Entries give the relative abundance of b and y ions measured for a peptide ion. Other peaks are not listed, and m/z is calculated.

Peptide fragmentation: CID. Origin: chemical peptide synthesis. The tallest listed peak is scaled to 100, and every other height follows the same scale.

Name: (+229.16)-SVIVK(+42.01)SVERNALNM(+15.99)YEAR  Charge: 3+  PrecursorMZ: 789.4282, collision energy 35
246.156 28 y2+
317.202 9 b1+
343.152 7 y5++
375.199 2 y3+
399.768 3 b5++
400.174 5 y6++
416.271 8 b2+
443.284 4 b6++
456.716 3 y7++
492.234 5 y8++
492.818 2 b7++
529.355 14 b3+
538.262 6 y4+
549.256 3 y9++
627.306 22 y10++
628.423 30 b4+
635.390 16 b9++
685.297 21 y5+
691.828 3 y11++
692.411 24 b10++
727.930 49 b11++
741.362 9 y12++
798.529 14 b5+
799.340 17 y6+
841.494 49 b13++
869.931 11 y14++
885.561 14 b6+
912.424 11 y7+
915.011 19 b14++
919.465 11 y15++
976.007 9 y16++
983.461 11 y8+
984.629 10 b7+
996.543 42 b15++
1025.541 13 y17++
1061.064 100 b16++
1096.583 34 b17++
1097.504 35 y9+
1113.672 20 b8+
1253.606 2 y10+
1454.853 2 b11+
1567.937 1 b12+
1568.749 3 y13+
1681.980 1 b13+

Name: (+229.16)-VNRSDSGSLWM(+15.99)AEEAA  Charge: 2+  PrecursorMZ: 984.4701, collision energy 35
329.239 2 b1+
419.177 2 y4+
443.282 1 b2+
490.214 1 y5+
516.767 1 b8++
573.309 3 b9++
599.383 6 b3+
637.250 2 y6+
666.349 14 b10++
686.415 4 b4+
739.867 21 b11++
763.333 1 y14++
775.385 19 b12++
801.442 71 b5+
820.354 3 y15++
823.329 6 y7+
839.906 64 b13++
888.474 10 b6+
904.428 100 b14++
936.413 5 y8+
939.946 78 b15++
945.495 4 b7+
1023.445 2 y9+
1032.527 5 b8+
1080.467 1 y10+
1145.611 20 b9+
1167.499 14 y11+
1331.691 23 b10+
1478.726 8 b11+
1525.659 1 y14+
1549.763 3 b12+
1639.702 5 y15+
1678.806 3 b13+

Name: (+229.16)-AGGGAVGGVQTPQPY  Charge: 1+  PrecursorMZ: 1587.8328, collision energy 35
472.272 6 b4+
504.245 1 y4+
543.309 20 b5+
605.293 1 y5+
642.377 29 b6+
699.399 17 b7+
756.420 35 b8+
855.489 48 b9+
946.463 2 y9+
983.547 80 b10+
1045.531 1 y10+
1084.595 100 b11+
1181.648 2 b12+
1287.633 4 y14+
1309.706 75 b13+
1406.759 2 b14+

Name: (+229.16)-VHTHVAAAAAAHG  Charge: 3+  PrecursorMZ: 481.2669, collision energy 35
213.098 8 y2+
284.135 8 y3+
329.239 23 b1+
352.706 38 b4++
355.172 4 y4+
402.240 69 b5++
426.210 12 y5+
438.228 62 y10++
466.298 100 b2+
473.277 46 b7++
497.247 12 y6+
508.796 27 b8++
544.314 31 b9++
567.345 8 b3+
568.284 23 y7+
579.833 50 b10++
615.351 31 b11++
639.321 58 y8+
704.404 8 b4+
738.389 19 y9+

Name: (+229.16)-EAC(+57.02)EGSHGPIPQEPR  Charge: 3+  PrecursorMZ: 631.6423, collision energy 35
272.172 47 y2+
313.666 2 y5++
359.213 3 b1+
401.214 2 y3+
430.250 3 b2+
447.246 2 y8++
500.721 26 b7++
515.775 20 y9++
529.273 64 y4+
559.291 2 y10++
577.759 8 b9++
587.802 15 y11++
590.281 4 b3+
634.301 7 b10++
719.323 21 b4+
739.410 3 y6+
746.856 11 b12++
767.857 2 y14++
776.345 13 b5+
811.378 100 b13++
836.462 61 y7+
859.904 2 b14++
863.377 37 b6+
893.484 60 y8+
1000.436 10 b7+
1030.543 2 y9+
1057.457 4 b8+
1267.594 6 b10+

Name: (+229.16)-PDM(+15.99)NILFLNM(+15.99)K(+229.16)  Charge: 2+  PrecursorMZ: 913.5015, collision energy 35
376.276 10 y1+
442.250 100 b2+
637.354 20 y3+
703.328 10 b4+
750.438 20 y4+
816.412 20 b5+
897.507 20 y5+
929.496 20 b6+
1010.591 30 y6+
1076.565 20 b7+
1189.649 20 b8+
1303.692 10 b9+
1384.753 30 y9+

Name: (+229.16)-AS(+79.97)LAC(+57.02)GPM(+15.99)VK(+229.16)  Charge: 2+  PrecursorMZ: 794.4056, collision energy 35
301.207 23 b1+
376.276 65 y1+
388.731 4 y5++
468.206 18 b2+
468.746 6 y6++
475.344 29 y2+
560.806 2 y8++
581.290 11 b3+
644.306 3 y9++
652.327 72 b4+
719.432 46 y4+
776.454 84 y5+
812.357 32 b5+
869.379 29 b6+
936.484 77 y6+
1007.522 71 y7+
1113.467 11 b8+
1120.606 100 y8+
1212.536 45 b9+
1287.604 7 y9+

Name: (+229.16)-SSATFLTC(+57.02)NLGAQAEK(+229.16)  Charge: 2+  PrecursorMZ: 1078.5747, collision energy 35
317.202 4 b1+
376.276 38 y1+
404.234 12 b2+
475.271 22 b3+
505.318 19 y2+
530.303 2 y8++
576.355 81 y3+
704.414 26 y4+
723.387 71 b5+
775.451 25 y5+
832.473 100 y6+
836.472 79 b6+
920.477 3 y15++
937.519 46 b7+
945.557 38 y7+
1059.600 32 y8+
1097.550 11 b8+
1211.593 39 b9+
1219.630 54 y9+
1320.678 92 y10+
1324.677 46 b10+
1381.698 21 b11+
1433.762 49 y11+
1452.735 22 b12+
1580.830 43 y12+
1651.831 10 b14+
1681.878 14 y13+
1752.915 7 y14+
1780.874 21 b15+
1839.947 8 y15+

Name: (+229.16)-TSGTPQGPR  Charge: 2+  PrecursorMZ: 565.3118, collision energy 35
175.119 18 y1+
229.130 4 y4++
272.172 11 y2+
328.180 4 y6++
329.193 11 y3+
331.218 36 b1+
400.206 7 y8++
418.250 20 b2+
457.252 9 y4+
475.271 29 b3+
554.305 59 y5+
576.319 88 b4+
655.352 18 y6+
673.372 7 b5+
712.374 38 y7+
799.406 100 y8+
801.430 95 b6+
858.452 59 b7+
955.505 29 b8+

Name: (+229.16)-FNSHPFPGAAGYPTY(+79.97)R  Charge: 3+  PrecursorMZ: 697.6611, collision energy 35
358.190 26 b4++
377.239 3 b1+
406.716 14 b5++
454.189 1 y7++
480.250 100 b6++
489.708 5 y8++
491.282 6 b2+
518.218 4 y9++
519.196 1 y3+
528.777 5 b7++
557.288 13 b8++
566.745 62 y10++
578.314 20 b3+
592.806 23 b9++
616.249 43 y4+
628.325 31 b10++
640.279 5 y11++
656.835 21 b11++
688.805 28 y12++
715.372 81 b4+
738.367 26 b12++
757.335 1 y13++
779.312 11 y5+
812.425 2 b5+
836.334 33 y6+
837.417 11 b14++
857.872 2 y15++
907.371 16 y7+
959.494 43 b6+
978.408 8 y8+
1035.430 15 y9+
1132.482 92 y10+
1279.551 2 y11+
1376.604 3 y12+

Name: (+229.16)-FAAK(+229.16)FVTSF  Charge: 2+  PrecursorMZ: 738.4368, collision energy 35
377.239 14 b1+
438.789 24 b4++
448.276 11 b2+
512.323 67 b5++
519.313 7 b3+
561.857 100 b6++
612.381 86 b7++
655.897 57 b8++
876.571 5 b4+
957.561 10 y6+
1023.639 4 b5+
1028.598 13 y7+
1099.635 19 y8+
1122.708 5 b6+

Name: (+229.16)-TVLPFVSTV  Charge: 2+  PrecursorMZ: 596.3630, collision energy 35
219.134 14 y2+
306.166 27 y3+
405.234 9 y4+
430.286 5 b2+
543.370 50 b3+
552.303 9 y5+
649.356 41 y6+
787.492 36 b5+
886.560 100 b6+
973.592 36 b7+